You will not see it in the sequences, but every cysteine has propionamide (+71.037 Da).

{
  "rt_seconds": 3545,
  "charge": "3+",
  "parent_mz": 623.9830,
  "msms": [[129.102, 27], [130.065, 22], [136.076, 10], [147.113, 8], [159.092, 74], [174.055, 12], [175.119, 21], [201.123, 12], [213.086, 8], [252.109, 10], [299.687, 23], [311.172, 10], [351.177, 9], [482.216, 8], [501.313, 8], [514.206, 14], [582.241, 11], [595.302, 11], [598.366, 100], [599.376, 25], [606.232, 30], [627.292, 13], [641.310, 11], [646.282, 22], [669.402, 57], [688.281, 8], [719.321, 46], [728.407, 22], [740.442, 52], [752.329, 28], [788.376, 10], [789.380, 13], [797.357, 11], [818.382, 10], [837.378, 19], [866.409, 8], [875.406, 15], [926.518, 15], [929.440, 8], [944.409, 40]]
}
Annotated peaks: 175.119 [y1], 501.313 [y4], 598.366 [y5], 299.687 [y5²⁺], 669.402 [y6], 740.442 [y7], 926.518 [y8], 252.109 [b2], 351.177 [b3], 514.206 [b4], 627.292 [b5], 944.409 [b8], 797.357 [b7-H2O], 201.123 [internal IS], 311.172 [internal PNV], 159.092 [immonium W]
Proposed peptides:
1. HNVM[+31.9898]ISTEWAAPNVLR 90%
Calculated mass: 1868.9203 Da
Precursor mass error: +3.7 ppm
Share of listed intensity explained: 55%
Bond coverage: 10 of 15
Protein: Methanethiol oxidase (SELENBP1, Q2KJ32)
Residues: 196-211
Observed mass: 1868.927 Da
Order not fixed by the main ion series: H1-N2, S6-E8, N13-L15

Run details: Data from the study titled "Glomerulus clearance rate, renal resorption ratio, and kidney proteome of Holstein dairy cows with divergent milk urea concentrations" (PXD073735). Sample from Bos taurus. Experimental condition: strain: German Holstein; material: kidney cortex and medulla; medium: total mixed ration, 15% crude protein. Digested with trypsin. The mass spectrometer used for acquisition was Q Exactive HF.